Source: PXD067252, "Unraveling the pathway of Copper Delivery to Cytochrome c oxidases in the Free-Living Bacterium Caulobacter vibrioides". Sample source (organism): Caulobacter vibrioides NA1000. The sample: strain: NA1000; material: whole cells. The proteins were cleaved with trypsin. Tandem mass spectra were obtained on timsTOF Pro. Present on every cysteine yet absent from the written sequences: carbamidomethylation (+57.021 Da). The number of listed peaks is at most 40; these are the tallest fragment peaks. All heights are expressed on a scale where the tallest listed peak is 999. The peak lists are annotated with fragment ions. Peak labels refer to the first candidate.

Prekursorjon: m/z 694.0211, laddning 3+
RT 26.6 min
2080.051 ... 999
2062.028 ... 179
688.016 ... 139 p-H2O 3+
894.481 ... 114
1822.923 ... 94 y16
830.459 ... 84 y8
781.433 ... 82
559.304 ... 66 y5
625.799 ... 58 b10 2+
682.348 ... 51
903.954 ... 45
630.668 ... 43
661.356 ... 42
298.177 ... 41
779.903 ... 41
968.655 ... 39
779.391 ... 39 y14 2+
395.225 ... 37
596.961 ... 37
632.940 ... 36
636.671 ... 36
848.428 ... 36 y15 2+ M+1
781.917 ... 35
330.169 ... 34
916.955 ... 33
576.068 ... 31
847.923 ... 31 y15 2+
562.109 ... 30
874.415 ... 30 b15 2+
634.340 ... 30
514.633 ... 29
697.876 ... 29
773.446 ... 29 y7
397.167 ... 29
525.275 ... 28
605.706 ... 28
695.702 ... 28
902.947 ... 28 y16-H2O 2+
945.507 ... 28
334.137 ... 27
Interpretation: EKQHAYNLEHGITPESVK
Probability: 90%
Lower-ranked matches: none found
Formula: C91H142N26O30
Theoretical neutral mass: 2079.0385 Da
Mass error: +1.4 ppm
Explained intensity: 22%
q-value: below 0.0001
From protein: UvrABC system protein B (uvrB, A0A0H3CCA9)
Species: Caulobacter vibrioides